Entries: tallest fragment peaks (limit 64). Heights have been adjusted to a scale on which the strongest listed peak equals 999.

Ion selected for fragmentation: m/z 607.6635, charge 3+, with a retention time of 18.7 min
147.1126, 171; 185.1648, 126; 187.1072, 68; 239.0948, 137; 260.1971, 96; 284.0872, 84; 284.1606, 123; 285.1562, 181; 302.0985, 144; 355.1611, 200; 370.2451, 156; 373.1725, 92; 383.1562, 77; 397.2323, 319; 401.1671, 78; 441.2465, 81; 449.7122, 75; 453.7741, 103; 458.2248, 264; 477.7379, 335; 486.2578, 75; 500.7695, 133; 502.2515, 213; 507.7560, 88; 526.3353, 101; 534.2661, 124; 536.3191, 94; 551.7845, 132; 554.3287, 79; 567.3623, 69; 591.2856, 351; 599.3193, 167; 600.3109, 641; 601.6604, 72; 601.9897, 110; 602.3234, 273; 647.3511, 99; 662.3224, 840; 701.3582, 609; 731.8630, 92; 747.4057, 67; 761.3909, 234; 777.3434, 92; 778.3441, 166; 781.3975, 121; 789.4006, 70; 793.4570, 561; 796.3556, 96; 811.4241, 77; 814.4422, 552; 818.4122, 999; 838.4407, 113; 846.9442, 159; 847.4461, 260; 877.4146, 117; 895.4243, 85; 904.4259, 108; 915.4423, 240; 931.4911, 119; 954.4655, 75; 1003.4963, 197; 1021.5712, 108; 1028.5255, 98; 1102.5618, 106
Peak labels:
y1	147.1126
y2	260.1971
y5	567.3623
y7	793.4570
y7²⁺	397.2323
y8²⁺	453.7741
y9	1021.5712
b4	486.2578
b8	915.4423
b8²⁺	458.2248
b9	1028.5255
b13²⁺	731.8630
b14²⁺	781.3975
b8-NH3²⁺	449.7122
precursor-H2O³⁺	601.6604
precursor-NH3³⁺	601.9897
internal PEHAV	534.2661
internal PEHAVL	647.3511
Leading candidate: K[+58.0055]AEVEGKDLPEHAVLK (very low); else KAEVEGK[+58.0055]DLPEHAVLK (very low)
Positional isomers that this scan does not fully resolve.
Measured neutral mass: 1819.969 Da

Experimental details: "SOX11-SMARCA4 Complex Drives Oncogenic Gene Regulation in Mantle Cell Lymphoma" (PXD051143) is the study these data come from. The sample was obtained from Homo sapiens. Conditions of this sample: strain: JVM2; material: nuclear protein extract; genotype: BioID2 only (control); treatment: doxycycline 0.1 ug/mL and biotin 50 uM; time: 24 h; extract: streptavidin pull-down of biotinylated proteins. The digest was prepared with trypsin. Spectra from Orbitrap Fusion Lumos, fragmentation method HCD.